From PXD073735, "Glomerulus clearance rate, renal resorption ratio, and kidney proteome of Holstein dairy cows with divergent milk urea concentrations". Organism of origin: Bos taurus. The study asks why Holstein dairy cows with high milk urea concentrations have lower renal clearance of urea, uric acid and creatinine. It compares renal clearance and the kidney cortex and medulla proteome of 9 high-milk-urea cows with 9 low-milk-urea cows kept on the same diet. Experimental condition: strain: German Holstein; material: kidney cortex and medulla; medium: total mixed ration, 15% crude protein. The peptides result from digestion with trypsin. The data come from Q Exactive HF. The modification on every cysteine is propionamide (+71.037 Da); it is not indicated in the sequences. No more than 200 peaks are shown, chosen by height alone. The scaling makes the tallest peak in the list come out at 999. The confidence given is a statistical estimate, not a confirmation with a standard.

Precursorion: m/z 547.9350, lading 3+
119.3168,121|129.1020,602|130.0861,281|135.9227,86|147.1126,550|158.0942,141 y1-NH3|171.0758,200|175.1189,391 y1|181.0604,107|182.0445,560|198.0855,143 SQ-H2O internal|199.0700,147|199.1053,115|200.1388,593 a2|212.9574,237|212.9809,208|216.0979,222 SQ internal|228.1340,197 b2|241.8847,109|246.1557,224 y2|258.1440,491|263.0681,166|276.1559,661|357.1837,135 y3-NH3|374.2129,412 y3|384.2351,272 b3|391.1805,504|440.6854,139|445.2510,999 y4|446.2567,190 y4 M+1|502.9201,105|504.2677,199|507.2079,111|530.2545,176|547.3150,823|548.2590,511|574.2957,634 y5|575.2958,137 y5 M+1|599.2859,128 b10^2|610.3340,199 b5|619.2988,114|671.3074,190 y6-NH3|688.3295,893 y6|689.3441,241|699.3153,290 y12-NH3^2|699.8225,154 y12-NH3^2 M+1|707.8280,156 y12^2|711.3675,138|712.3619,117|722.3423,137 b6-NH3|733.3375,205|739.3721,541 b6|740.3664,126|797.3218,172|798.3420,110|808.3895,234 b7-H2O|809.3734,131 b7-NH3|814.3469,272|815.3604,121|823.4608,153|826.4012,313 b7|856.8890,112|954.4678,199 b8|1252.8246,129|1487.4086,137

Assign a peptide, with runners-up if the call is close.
{"NLRPEESQNEAQAR": "99%"}